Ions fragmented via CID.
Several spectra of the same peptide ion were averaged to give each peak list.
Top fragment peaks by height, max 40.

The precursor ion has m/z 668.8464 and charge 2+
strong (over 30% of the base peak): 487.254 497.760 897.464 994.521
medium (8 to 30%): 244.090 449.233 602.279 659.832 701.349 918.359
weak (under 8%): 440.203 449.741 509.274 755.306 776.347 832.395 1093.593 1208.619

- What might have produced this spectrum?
  #1 QDVPPVVDPTNR, probability 0.99

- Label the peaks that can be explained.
  244.090: b2, 440.203: b4, 449.233: y8(2+), 449.741: y8(2+) iso1, 487.254: y4, 497.760: y9(2+), 602.279: y5, 659.832: prec-18(2+), 701.349: y6, 832.395: b8-18, 897.464: y8, 994.521: y9, 1093.593: y10, 1208.619: y11

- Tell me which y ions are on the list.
  y4, y5, y6, y8, y9, y10 and y11.